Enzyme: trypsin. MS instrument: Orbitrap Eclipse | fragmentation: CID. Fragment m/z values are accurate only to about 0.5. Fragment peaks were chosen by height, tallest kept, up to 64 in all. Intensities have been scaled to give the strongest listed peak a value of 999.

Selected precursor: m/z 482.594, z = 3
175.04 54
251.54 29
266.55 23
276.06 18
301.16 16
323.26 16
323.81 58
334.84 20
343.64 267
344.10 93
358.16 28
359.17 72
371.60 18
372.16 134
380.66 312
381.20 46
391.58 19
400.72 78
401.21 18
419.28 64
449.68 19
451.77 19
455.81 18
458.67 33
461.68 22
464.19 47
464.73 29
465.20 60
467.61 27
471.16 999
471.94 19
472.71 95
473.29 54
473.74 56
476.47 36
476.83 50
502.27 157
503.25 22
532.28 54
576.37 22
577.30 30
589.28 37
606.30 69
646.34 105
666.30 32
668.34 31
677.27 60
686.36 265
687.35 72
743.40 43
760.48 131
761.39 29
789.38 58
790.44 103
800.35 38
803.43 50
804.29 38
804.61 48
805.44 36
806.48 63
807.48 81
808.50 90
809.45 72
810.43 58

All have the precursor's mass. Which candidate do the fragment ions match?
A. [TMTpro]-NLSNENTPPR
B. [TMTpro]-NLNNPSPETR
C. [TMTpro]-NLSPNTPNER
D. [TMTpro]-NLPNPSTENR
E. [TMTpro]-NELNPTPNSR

B
Tally of matched b and y ions: 3 for A, 13 for B, 3 for C, 5 for D and 4 for E.

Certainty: 0.99
Marked peaks:
m/z 175.04: y1
m/z 343.64: y6++
m/z 380.66: b4++
m/z 400.72: y7++
m/z 419.28: b1
m/z 472.71: b6++
m/z 502.27: y4
m/z 503.25: y4 iso1
m/z 532.28: b2
m/z 589.28: y5
m/z 646.34: b3
m/z 686.36: y6
m/z 687.35: y6 iso1
m/z 743.40: b4-NH3
m/z 760.48: b4
m/z 761.39: b4 iso1
m/z 800.35: y7